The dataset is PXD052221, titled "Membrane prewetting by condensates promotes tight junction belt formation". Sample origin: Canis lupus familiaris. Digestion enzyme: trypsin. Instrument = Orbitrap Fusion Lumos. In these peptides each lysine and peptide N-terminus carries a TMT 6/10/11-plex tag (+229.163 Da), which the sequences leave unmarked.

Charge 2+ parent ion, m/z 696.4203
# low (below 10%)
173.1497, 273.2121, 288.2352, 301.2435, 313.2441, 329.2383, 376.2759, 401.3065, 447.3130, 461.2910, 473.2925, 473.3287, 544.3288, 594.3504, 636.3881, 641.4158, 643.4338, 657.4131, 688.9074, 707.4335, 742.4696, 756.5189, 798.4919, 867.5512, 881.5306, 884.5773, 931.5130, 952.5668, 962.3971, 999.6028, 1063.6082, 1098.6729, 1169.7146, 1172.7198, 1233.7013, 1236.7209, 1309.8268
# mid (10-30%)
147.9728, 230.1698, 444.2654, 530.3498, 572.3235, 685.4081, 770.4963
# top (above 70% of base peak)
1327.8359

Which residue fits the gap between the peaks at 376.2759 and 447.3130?
That is a gap of 71.0371, so it matches alanine (A) (residue mass 71.0371).

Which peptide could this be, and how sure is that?
  VDQIIM[Oxidation]AK | 99%

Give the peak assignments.
376.28 → y1
447.31 → y2
594.35 → y3
707.43 → y4
1063.61 → y7
329.24 → b1
444.27 → b2
572.32 → b3
685.41 → b4
798.49 → b5
530.35 → y3-CH4SO
643.43 → y4-CH4SO
756.52 → y5-CH4SO
884.58 → y6-CH4SO
999.60 → y7-CH4SO
881.53 → b6-CH4SO
952.57 → b7-CH4SO
301.24 → a1
544.33 → a3
657.41 → a4
770.50 → a5
230.17 → intact tag